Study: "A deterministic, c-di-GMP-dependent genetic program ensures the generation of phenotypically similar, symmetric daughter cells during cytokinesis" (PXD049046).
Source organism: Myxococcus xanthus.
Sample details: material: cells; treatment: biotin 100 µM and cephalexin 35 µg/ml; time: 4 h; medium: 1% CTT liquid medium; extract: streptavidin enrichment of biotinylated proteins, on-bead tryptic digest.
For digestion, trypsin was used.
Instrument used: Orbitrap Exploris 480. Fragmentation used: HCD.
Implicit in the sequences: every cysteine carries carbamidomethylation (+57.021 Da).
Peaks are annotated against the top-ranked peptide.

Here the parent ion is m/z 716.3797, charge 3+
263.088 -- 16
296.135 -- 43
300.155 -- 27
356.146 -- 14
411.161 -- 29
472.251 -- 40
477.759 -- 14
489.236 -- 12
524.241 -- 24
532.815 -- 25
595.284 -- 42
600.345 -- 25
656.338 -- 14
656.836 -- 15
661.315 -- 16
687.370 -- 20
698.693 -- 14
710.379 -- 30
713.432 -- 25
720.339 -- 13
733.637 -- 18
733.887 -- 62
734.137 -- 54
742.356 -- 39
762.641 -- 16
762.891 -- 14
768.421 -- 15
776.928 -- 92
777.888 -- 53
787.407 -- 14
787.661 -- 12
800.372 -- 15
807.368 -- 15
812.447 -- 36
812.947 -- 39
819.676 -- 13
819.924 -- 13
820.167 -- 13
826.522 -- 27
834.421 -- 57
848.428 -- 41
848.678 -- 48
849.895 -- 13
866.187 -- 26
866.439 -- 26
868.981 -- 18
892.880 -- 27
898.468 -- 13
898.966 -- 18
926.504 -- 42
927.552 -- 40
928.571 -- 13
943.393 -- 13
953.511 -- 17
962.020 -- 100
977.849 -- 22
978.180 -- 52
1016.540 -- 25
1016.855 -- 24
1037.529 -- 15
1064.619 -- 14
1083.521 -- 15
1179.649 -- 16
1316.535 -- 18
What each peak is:
  472.251 y4+
  600.345 y5+ +K
  713.432 y6+ +L
  826.522 y7+ +L
  927.552 y8+ +T
  1064.619 y9+ +H
  532.815 y9++
  1179.649 y10+ +D
  776.928 y13++ +PYI
  812.447 y14++ +A
  868.981 y15++ +L
  926.504 y16++ +D
  962.020 y17++ +A
  687.370 y18+++ +H
  296.135 b3+ +SHA
  411.161 b4+ +D
  524.241 b5+ +L
  595.284 b6+ +A
  1083.521 b10+
  661.315 b12++ +HT
  768.421 y13-NH3++
  953.511 y17-NH3++
  710.379 prec-H2O+++
  300.155 internal ADL
  489.236 internal PYID
  812.947 y14++ isotope
Peptide matches:
1. SHADLAPYIDHTLLKPEAR [99%]
Mods: none | Elemental formula: C96H151N27O29 | Precursor mass error: +0.1 ppm | Share of listed intensity explained: 48% | Bond coverage: 13 of 18 | From protein: Deoxyribose-phosphate aldolase (deoC, A0A7Y4IIG1) | Observed mass: 2146.117 Da | Stretches of unproven order: P7-I9, P16-R19